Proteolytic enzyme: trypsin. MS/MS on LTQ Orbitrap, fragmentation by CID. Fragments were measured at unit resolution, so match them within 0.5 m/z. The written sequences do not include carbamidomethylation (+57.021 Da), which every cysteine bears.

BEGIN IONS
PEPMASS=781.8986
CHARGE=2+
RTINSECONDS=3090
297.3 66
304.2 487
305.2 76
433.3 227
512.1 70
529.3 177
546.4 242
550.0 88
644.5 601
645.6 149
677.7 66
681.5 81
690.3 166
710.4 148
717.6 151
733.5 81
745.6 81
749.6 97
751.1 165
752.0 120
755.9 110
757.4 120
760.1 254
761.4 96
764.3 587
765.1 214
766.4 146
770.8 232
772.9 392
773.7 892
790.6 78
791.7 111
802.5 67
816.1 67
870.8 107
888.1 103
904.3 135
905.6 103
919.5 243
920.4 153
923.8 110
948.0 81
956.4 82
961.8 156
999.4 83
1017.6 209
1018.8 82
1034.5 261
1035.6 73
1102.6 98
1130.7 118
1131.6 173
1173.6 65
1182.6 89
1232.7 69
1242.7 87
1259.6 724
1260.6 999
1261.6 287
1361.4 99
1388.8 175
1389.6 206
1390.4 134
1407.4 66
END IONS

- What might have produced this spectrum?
  IATSRDEMILEER
Reliability: high, 99%

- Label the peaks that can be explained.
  {"1260.6": "y10-NH3", "1259.6": "b11", "644.5": "b6", "304.2": "y2", "772.9": "p-H2O++", "1261.6": "y10-NH3 iso1", "1034.5": "y8", "919.5": "y7", "546.4": "y4", "433.3": "y3", "1017.6": "b9", "529.3": "b5", "1388.8": "b12", "920.4": "y7 iso1", "645.6": "b6 iso1", "904.3": "b8", "1130.7": "b10", "1102.6": "a10", "1242.7": "b11-NH3", "790.6": "y6", "1035.6": "y8 iso1", "1173.6": "y9-NH3"}